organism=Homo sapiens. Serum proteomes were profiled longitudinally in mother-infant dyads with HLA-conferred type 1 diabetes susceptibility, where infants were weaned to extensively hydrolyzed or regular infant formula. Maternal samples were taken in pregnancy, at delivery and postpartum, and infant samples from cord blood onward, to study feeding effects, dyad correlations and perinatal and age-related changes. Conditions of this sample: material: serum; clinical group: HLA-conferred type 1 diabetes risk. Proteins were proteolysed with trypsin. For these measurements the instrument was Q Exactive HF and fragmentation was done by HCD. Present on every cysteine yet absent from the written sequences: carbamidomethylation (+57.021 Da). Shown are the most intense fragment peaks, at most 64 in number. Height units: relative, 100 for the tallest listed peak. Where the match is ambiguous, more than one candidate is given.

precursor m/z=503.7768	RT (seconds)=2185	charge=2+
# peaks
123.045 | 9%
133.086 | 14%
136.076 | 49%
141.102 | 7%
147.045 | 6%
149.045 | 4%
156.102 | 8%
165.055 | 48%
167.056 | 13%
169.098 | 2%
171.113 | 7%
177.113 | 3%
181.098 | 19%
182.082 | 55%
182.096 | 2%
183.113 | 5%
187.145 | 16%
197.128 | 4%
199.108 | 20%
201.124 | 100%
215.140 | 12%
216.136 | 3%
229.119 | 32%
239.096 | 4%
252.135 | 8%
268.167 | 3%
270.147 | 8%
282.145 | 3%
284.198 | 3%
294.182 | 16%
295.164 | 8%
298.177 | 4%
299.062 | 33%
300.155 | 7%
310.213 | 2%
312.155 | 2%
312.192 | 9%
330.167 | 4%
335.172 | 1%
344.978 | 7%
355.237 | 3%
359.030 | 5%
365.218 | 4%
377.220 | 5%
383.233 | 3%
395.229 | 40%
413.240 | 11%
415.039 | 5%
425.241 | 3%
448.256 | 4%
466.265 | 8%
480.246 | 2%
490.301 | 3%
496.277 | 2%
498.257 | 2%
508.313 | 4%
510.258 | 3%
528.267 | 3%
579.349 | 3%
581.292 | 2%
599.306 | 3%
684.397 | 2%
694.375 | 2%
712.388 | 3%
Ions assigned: 136.08 Y immonium | 182.08 y1 | 201.12 a2 | 229.12 b2 | 252.14 internal-APT-H2O | 270.15 internal-APT | 282.15 b3-H2O | 294.18 internal-PTL-H2O | 295.16 y2 | 300.16 b3 | 312.19 internal-PTL | 413.24 internal-PTLT | 480.25 b5-H2O | 498.26 b5 | 684.40 a7 | 694.38 b7-H2O | 712.39 b7
Peptide candidates:
* DIAPTLTLY	98%
Modified residues: none | Formula: C47H75N9O15 | Calculated monoisotopic mass: 1005.5383 Da | Precursor error: +0.8 ppm | Matched intensity: 46% | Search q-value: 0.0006 | Precursor neutral mass: 1005.539 Da